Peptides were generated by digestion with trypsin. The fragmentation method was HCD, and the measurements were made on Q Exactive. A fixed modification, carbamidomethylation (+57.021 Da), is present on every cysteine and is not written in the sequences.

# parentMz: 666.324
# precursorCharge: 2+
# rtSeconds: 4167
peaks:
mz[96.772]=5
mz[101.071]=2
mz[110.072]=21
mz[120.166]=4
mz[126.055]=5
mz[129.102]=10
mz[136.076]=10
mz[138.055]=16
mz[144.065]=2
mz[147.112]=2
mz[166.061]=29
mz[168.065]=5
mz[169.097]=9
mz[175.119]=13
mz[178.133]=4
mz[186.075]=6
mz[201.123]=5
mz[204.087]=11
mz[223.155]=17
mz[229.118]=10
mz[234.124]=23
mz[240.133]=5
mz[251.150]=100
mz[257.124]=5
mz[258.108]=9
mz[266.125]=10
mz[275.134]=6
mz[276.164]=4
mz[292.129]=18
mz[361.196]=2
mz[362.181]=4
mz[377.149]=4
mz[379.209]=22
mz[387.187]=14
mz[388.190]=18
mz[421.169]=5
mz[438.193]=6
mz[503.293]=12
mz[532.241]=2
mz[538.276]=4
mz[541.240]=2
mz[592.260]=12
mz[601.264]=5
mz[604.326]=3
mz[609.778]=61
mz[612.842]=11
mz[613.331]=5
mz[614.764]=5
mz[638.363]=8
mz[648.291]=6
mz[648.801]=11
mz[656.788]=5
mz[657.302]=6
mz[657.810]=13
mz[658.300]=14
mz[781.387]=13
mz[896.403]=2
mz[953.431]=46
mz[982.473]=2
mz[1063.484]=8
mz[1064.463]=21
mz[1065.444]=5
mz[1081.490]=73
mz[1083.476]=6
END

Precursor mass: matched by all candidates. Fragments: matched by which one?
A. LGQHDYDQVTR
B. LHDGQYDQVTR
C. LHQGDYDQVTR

LHQGDYDQVTR, option C.

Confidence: 0.99
Assigned peaks: 101.071 (Imm-Q), 110.072 (Imm-H), 136.076 (Imm-Y), 175.119 (y1), 201.123 (VT internal), 223.155 (a2), 251.150 (b2), 266.125 (HQ internal), 276.164 (y2), 361.196 (b3-18), 362.181 (b3-17), 379.209 (b3), 503.293 (y4), 532.241 (y9-18^2), 601.264 (y10-17^2), 609.778 (y10^2), 657.810 (p-17^2), 781.387 (y6), 896.403 (y7), 953.431 (y8), 1063.484 (y9-18), 1064.463 (y9-17), 1081.490 (y9)